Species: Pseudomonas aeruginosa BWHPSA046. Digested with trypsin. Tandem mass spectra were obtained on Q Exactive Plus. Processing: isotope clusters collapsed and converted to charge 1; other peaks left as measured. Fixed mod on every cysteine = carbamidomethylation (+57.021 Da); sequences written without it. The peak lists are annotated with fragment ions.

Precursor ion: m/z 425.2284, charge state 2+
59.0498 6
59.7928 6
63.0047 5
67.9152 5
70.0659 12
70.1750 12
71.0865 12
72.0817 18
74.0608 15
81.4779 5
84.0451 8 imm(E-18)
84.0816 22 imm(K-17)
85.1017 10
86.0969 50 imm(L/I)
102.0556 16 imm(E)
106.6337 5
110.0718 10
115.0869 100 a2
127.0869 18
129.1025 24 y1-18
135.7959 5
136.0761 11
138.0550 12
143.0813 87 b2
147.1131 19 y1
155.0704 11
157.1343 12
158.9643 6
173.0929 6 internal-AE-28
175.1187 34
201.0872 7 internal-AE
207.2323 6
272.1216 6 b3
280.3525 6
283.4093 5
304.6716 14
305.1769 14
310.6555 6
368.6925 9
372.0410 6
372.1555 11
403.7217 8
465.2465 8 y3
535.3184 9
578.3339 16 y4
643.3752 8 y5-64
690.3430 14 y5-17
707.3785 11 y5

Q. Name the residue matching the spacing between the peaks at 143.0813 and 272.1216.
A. The step is 129.0403; glutamate (E) has residue mass 129.0426 and matches it.

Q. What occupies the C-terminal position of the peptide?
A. K = lysine.

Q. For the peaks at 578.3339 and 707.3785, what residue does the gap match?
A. Delta = 129.0446; match: glutamate (E) (residue mass 129.0426).

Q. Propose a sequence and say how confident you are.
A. AAEIM(+15.99)K(+43.01)K [fairly confident, 90%]

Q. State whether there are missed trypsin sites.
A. No.